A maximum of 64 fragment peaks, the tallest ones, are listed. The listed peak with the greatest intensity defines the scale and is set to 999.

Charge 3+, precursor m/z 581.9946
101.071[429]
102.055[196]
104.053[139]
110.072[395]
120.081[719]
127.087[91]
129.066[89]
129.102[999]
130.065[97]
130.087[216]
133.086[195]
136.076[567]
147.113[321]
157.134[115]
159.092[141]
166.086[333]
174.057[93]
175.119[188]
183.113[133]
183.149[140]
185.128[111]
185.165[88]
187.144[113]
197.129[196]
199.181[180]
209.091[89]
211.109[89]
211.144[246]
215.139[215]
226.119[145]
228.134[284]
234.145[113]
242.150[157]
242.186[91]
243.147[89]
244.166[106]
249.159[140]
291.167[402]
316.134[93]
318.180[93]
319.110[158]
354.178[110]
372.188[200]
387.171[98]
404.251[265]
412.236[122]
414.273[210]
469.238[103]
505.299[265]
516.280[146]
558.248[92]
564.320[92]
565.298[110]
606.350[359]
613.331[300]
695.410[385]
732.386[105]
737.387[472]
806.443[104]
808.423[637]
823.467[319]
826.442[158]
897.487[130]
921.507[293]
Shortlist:
1. NKEPLIQIAMTTLGSK (99%)
Calculated mass: 1742.9601 Da
Bond coverage: 13 of 15
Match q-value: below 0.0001
Precursor neutral mass: 1742.962 Da
Residues the ladder does not order: N1-K2
Ions assigned: immonium Q at 101.071 | immonium E at 102.055 | immonium M at 104.053 | y1-H2O at 129.102 | y1-NH3 at 130.087 | y1 at 147.113 | b2-NH3 at 226.119 | y2 at 234.145 | b2 at 243.147 | y3 at 291.167 | b3-H2O at 354.178 | b3 at 372.188 | y4 at 404.251 | b7^2 at 412.236 | b4 at 469.238 | y5 at 505.299 | y10-H2O^2 at 516.280 | b5-H2O at 564.320 | b5-NH3 at 565.298 | y6 at 606.350 | b6 at 695.410 | y7 at 737.387 | b7-NH3 at 806.443 | y8 at 808.423 | b7 at 823.467 | y9 at 921.507

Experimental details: Sampled organism(s): Drosophila melanogaster. Protease for the digest: trypsin. Tandem mass spectra were obtained on Q Exactive by means of HCD fragmentation.